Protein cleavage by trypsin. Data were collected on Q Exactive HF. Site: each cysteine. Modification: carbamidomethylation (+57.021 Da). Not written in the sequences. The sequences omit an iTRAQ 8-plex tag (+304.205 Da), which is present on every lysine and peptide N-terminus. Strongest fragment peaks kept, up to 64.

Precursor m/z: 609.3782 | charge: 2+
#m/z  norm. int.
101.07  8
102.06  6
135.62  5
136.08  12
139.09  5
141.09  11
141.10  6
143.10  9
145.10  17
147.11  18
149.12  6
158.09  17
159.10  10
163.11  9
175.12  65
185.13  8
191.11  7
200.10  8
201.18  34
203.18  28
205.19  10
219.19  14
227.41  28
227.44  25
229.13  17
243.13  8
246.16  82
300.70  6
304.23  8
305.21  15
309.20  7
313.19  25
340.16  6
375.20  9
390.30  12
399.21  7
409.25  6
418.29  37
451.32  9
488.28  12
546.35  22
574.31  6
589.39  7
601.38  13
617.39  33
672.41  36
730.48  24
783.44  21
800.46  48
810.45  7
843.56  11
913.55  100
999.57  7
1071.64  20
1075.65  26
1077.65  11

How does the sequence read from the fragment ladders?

The precursor ion at m/z 609.3782 carries charge 2+, so its neutral mass is 1216.742 Da.

Stepping through the y ions from the C-terminus, beginning from water plus a proton (19.018):
y1 175.12: +156.10 = R
y2 246.16: +71.04 = A
y3 375.20: +129.04 = E
y4 488.28: +113.08 = L/I
y5 601.38: +113.10 = L/I
y6 672.41: +71.03 = A
y7 800.46: +128.05 = Q
Delta mass, final y ion to intact peptide (MH+): 417.29 = L/I with the terminal +304.21

b ladder from the N-terminus, baseline proton = 1.007:
b1 418.29: +417.28 = L/I with the terminal +304.21
b2 546.35: +128.06 = Q
b3 617.39: +71.04 = A
b4 730.48: +113.09 = L/I
b5 843.56: +113.08 = L/I
Remaining mass between the last b ion and MH+ - H2O: 356.18 = a stretch that the mass alone does not identify

Result: LQALLEAR, 1216.745 Da (calculated). Caveat: nothing in these steps tells L from I.

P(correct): 0.99
Peak identities: 246.16: y_2 | 175.12: y_1 | 800.46: y_7 | 418.29: b_1 | 672.41: y_6 | 617.39: b_3 | 313.19: int. QAL | 730.48: b_4 | 546.35: b_2 | 783.44: y_7-NH3 | 158.09: y_1-NH3 | 229.13: y_2-NH3 | 305.21: intact tag | 601.38: y_5 | 488.28: y_4 | 390.30: a_1 | 843.56: b_5 | 375.20: y_3 | 200.10: int. QA | 243.13: int. LE | 185.13: int. AL | 101.07: immonium Q | 589.39: a_3 | 102.06: immonium E